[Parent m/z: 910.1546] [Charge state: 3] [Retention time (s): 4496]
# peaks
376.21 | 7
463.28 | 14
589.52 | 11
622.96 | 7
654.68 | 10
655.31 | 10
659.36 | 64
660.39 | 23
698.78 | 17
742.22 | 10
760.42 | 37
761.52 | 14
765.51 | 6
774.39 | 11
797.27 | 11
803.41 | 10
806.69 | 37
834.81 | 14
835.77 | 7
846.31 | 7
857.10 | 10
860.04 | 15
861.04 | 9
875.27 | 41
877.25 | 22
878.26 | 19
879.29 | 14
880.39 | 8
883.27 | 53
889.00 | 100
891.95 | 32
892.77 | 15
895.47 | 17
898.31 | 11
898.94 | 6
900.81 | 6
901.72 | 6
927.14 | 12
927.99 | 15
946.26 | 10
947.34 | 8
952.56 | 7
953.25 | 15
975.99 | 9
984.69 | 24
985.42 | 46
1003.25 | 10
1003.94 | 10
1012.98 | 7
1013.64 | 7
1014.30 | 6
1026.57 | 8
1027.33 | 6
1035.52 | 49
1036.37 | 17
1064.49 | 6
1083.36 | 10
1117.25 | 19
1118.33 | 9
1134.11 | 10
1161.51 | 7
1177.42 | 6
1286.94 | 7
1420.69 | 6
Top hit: (+229.16)-K(+229.16)GSM(+15.99)ISVMSSEGNADTPVSK(+229.16) [50%]; (+229.16)-K(+229.16)GSMISVM(+15.99)SSEGNADTPVSK(+229.16) [45%]
Observed mass: 2727.442 Da
Assigned peaks, taking the likeliest candidate: 376.21 (y1) | 463.28 (y2) | 589.52 (b7++) | 654.68 (b8++) | 659.36 (y4) | 660.39 (y4 13C) | 742.22 (b10++ or y5-H2O) | 760.42 (y5) | 761.52 (y5 13C) | 797.27 (b11-H2O++) | 806.69 (b11++) | 834.81 (b12++) | 875.27 (y6) | 883.27 (b13-H2O++ or b13-NH3++) | 891.95 (b13++) | 946.26 (y7) | 975.99 (b15-H2O++) | 985.42 (b15++) | 1026.57 (b16-H2O++) | 1035.52 (b16++) | 1117.25 (y9) | 1118.33 (y9 13C) | 1420.69 (y12)

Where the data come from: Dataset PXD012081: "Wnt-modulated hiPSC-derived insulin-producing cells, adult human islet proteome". Organism(s): Homo sapiens. Recorded for this sample: run type: fraction series; material: hiPSC-derived pancreatic endocrine cells and adult pancreatic islets (mixed in TMT pool); extract: basic pH reversed-phase peptide fraction. Enzyme: trypsin. These are CID spectra acquired on Orbitrap Fusion. MS2 resolution: low (0.5 m/z tolerance).